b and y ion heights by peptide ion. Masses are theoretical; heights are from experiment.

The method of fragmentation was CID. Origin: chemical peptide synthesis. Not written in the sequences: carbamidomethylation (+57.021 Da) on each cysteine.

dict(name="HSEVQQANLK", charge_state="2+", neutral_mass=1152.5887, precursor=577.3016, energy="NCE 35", peakList={
    225.098: (43, "b2"),
    260.197: (16, "y2"),
    287.171: (4, "y5^2+"),
    291.138: (2, "b5^2+"),
    354.141: (14, "b3"),
    355.167: (24, "b6^2+"),
    374.240: (16, "y3"),
    390.685: (10, "b7^2+"),
    400.735: (4, "y7^2+"),
    445.277: (29, "y4"),
    447.707: (12, "b8^2+"),
    453.209: (45, "b4"),
    465.256: (6, "y8^2+"),
    504.249: (22, "b9^2+"),
    581.268: (4, "b5"),
    701.394: (41, "y6"),
    709.326: (20, "b6"),
    780.363: (29, "b7"),
    800.462: (75, "y7"),
    894.406: (47, "b8"),
    929.505: (100, "y8"),
    1007.490: (55, "b9"),
    1016.537: (82, "y9")
})

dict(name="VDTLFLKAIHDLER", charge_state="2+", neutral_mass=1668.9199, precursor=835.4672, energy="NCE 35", peakList={
    304.162: (1, "y2"),
    316.150: (4, "b3"),
    417.246: (22, "y3"),
    429.234: (3, "b4"),
    491.277: (4, "y8^2+"),
    532.273: (16, "y4"),
    547.819: (8, "y9^2+"),
    576.303: (8, "b5"),
    621.354: (16, "y10^2+"),
    627.348: (2, "b11^2+"),
    669.331: (40, "y5"),
    677.896: (7, "y11^2+"),
    689.387: (9, "b6"),
    728.420: (100, "y12^2+"),
    748.411: (2, "b13^2+"),
    782.416: (41, "y6"),
    785.933: (6, "y13^2+"),
    817.482: (14, "b7"),
    853.453: (82, "y7"),
    888.519: (15, "b8"),
    981.548: (57, "y8"),
    1001.603: (14, "b9"),
    1094.632: (33, "y9"),
    1138.662: (10, "b10"),
    1241.700: (16, "y10"),
    1253.689: (16, "b11"),
    1354.784: (1, "y11"),
    1366.773: (2, "b12"),
    1495.816: (6, "b13")
})

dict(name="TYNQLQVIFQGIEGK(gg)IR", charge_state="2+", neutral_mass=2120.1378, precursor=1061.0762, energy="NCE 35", peakList={
    379.161: (1, "b3"),
    507.220: (4, "b4"),
    507.788: (1, "y8^2+"),
    530.341: (4, "y3"),
    587.362: (32, "y4"),
    620.304: (8, "b5"),
    716.405: (32, "y5"),
    748.362: (4, "b6"),
    807.970: (2, "y13^2+"),
    829.489: (24, "y6"),
    847.431: (14, "b7"),
    871.999: (4, "y14^2+"),
    886.510: (64, "y7"),
    917.478: (2, "b15^2+"),
    929.021: (14, "y15^2+"),
    960.515: (13, "b8"),
    1010.552: (2, "y16^2+"),
    1014.569: (30, "y8"),
    1107.583: (5, "b9"),
    1161.637: (100, "y9"),
    1235.642: (7, "b10"),
    1274.722: (68, "y10"),
    1292.663: (4, "b11"),
    1373.790: (31, "y11"),
    1405.747: (5, "b12"),
    1501.849: (25, "y12"),
    1534.790: (4, "b13"),
    1591.812: (1, "b14"),
    1614.933: (7, "y13"),
    1833.949: (3, "b15"),
    1947.033: (5, "b16")
})

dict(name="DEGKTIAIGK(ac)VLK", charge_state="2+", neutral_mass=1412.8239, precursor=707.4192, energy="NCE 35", peakList={
    245.077: (2, "b2"),
    260.197: (3, "y2"),
    302.098: (3, "b3"),
    359.265: (5, "y3"),
    430.193: (8, "b4"),
    528.290: (2, "b10^2+"),
    529.371: (9, "y4"),
    531.241: (14, "b5"),
    556.874: (9, "y10^2+"),
    577.824: (3, "b11^2+"),
    585.384: (49, "y11^2+"),
    586.392: (51, "y5"),
    634.366: (2, "b12^2+"),
    644.325: (21, "b6"),
    649.906: (40, "y12^2+"),
    699.476: (34, "y6"),
    715.362: (4, "b7"),
    770.513: (68, "y7"),
    828.446: (18, "b8"),
    883.598: (52, "y8"),
    885.468: (4, "b9"),
    984.645: (100, "y9"),
    1055.573: (6, "b10"),
    1112.740: (2, "y10"),
    1154.642: (9, "b11"),
    1169.762: (3, "y11"),
    1267.726: (12, "b12")
})

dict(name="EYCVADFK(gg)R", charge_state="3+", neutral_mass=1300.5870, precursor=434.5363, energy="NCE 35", peakList={
    175.119: (1, "y1"),
    209.132: (1, "y2^2+"),
    282.666: (7, "y3^2+"),
    340.180: (19, "y4^2+"),
    375.698: (100, "y5^2+"),
    417.257: (2, "y2"),
    425.233: (33, "y6^2+"),
    505.248: (16, "y7^2+"),
    564.325: (1, "y3")
})

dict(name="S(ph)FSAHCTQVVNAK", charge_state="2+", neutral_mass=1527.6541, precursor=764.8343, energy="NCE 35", peakList={
    218.150: (4, "y2"),
    315.074: (11, "b2"),
    332.193: (26, "y3"),
    385.620: (1, "b6^2+"),
    402.106: (4, "b3"),
    431.261: (30, "y4"),
    460.237: (3, "y8^2+"),
    473.143: (3, "b4"),
    500.173: (2, "b8^2+"),
    528.766: (50, "y9^2+"),
    530.330: (23, "y5"),
    549.707: (4, "b9^2+"),
    564.285: (40, "y10^2+"),
    599.242: (14, "b10^2+"),
    607.801: (95, "y11^2+"),
    610.202: (16, "b5"),
    656.263: (7, "b11^2+"),
    658.388: (13, "y6"),
    681.335: (100, "y12^2+"),
    691.782: (12, "b12^2+"),
    759.436: (4, "y7"),
    871.280: (3, "b7"),
    919.467: (43, "y8"),
    999.339: (6, "b8"),
    1056.526: (23, "y9"),
    1098.407: (11, "b9"),
    1127.563: (8, "y10"),
    1197.476: (16, "b10"),
    1214.595: (4, "y11"),
    1311.519: (4, "b11"),
    1382.556: (6, "b12")
})

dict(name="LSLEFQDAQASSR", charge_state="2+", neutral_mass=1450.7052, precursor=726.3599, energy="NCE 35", peakList={
    262.151: (10, "y2"),
    314.207: (3, "b3"),
    349.183: (28, "y3"),
    420.220: (48, "y4"),
    431.704: (3, "y8^2+"),
    443.250: (21, "b4"),
    505.239: (10, "y9^2+"),
    548.279: (38, "y5"),
    569.760: (5, "y10^2+"),
    590.318: (22, "b5"),
    619.316: (57, "y6"),
    626.302: (52, "y11^2+"),
    669.818: (17, "y12^2+"),
    718.377: (84, "b6"),
    734.343: (57, "y7"),
    833.404: (22, "b7"),
    862.401: (86, "y8"),
    904.441: (14, "b8"),
    1009.470: (100, "y9"),
    1032.500: (19, "b9"),
    1103.537: (16, "b10"),
    1138.512: (34, "y10"),
    1190.569: (12, "b11"),
    1251.596: (5, "y11"),
    1277.601: (5, "b12")
})

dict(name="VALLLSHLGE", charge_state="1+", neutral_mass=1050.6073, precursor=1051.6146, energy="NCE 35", peakList={
    455.225: (8, "y4"),
    510.365: (1, "b5"),
    542.257: (10, "y5"),
    597.397: (1, "b6"),
    655.341: (6, "y6"),
    734.456: (40, "b7"),
    768.425: (6, "y7"),
    847.540: (100, "b8"),
    881.509: (5, "y8"),
    904.561: (27, "b9"),
    952.546: (1, "y9")
})

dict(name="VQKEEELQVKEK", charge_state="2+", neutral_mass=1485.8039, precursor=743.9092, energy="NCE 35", peakList={
    228.134: (9, "b2"),
    276.155: (7, "y2"),
    356.229: (5, "b3"),
    404.250: (16, "y3"),
    485.272: (20, "b4"),
    503.319: (14, "y4"),
    542.288: (3, "b9^2+"),
    566.298: (4, "y9^2+"),
    614.314: (13, "b5"),
    630.346: (100, "y10^2+"),
    631.377: (24, "y5"),
    670.856: (19, "b11^2+"),
    694.375: (17, "y11^2+"),
    856.441: (20, "b7"),
    873.504: (25, "y7"),
    984.500: (22, "b8"),
    1002.547: (47, "y8"),
    1083.568: (29, "b9"),
    1131.589: (53, "y9"),
    1211.663: (14, "b10"),
    1259.684: (39, "y10"),
    1340.706: (9, "b11")
})

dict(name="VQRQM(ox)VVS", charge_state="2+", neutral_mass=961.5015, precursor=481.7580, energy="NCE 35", peakList={
    205.118: (58, "y2"),
    228.134: (15, "b2"),
    304.187: (9, "y3"),
    330.168: (17, "b5^2+"),
    368.195: (3, "y6^2+"),
    379.703: (55, "b6^2+"),
    384.235: (12, "b3"),
    429.237: (3, "b7^2+"),
    432.224: (32, "y7^2+"),
    451.222: (11, "y4"),
    512.294: (6, "b4"),
    579.281: (6, "y5"),
    659.329: (32, "b5"),
    735.382: (27, "y6"),
    758.398: (100, "b6"),
    863.440: (3, "y7")
})